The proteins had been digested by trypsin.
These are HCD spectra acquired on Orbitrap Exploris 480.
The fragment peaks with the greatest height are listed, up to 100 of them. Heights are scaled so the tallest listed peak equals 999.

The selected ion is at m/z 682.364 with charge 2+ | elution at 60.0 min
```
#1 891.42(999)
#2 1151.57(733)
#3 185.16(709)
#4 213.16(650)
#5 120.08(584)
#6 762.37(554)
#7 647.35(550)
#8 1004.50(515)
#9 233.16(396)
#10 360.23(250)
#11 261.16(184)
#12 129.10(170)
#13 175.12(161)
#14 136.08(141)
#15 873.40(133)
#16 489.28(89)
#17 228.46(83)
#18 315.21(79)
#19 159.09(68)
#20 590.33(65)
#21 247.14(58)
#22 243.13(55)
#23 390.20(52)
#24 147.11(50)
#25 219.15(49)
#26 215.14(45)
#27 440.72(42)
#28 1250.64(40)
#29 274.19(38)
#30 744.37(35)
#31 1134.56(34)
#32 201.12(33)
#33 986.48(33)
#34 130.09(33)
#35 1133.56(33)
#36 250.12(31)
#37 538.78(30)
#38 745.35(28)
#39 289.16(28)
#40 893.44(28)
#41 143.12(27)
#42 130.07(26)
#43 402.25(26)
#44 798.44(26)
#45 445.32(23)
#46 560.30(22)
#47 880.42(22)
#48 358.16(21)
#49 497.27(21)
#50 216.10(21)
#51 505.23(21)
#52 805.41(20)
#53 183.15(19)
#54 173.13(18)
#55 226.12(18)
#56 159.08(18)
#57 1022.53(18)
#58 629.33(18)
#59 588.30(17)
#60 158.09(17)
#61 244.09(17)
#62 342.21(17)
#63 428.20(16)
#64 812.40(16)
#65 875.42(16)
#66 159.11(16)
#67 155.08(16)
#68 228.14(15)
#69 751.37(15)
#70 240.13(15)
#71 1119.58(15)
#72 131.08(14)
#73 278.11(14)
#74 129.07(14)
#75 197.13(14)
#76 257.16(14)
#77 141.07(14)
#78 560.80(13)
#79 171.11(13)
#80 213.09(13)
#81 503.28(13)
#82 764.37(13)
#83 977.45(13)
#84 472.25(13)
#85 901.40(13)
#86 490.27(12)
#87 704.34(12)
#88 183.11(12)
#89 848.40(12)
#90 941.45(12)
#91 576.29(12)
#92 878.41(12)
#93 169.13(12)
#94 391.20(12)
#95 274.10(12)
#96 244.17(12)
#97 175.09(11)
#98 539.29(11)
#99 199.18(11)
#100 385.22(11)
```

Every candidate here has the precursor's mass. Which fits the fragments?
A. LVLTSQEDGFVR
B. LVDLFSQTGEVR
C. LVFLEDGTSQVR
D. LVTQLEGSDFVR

C. Matches (b and y ions) = 6 for A, 6 for B, 14 for C and 6 for D.

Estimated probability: 0.99
Peak annotations:
* 120.08 = imm F
* 131.08 = GT-CO internal
* 141.07 = GT-H2O internal
* 158.09 = y1-NH3+
* 159.08 = GT internal
* 175.12 = y1+
* 185.16 = a2+
* 213.16 = b2+
* 215.14 = LE-CO internal
* 216.10 = SQ internal
* 219.15 = VF-CO internal
* 228.14 = QV internal
* 233.16 = FL-CO internal
* 243.13 = LE internal
* 247.14 = VF internal
* 257.16 = y2-NH3+
* 261.16 = FL internal
* 274.10 = DGT internal
* 274.19 = y2+
* 358.16 = LED internal
* 360.23 = b3+
* 385.22 = y3-NH3+
* 390.20 = FLE internal
* 402.25 = y3+
* 472.25 = y4-NH3+
* 489.28 = y4+
* 505.23 = FLED internal
* 576.29 = y10++
* 590.33 = y5+
* 629.33 = y6-H2O+
* 647.35 = y6+
* 744.37 = y7-H2O+
* 745.35 = y7-NH3+
* 762.37 = y7+
* 873.40 = y8-H2O+
* 891.42 = y8+
* 986.48 = y9-H2O+
* 1004.50 = y9+
* 1133.56 = y10-H2O+
* 1134.56 = y10-H2O+ iso1
* 1151.57 = y10+
* 1250.64 = y11+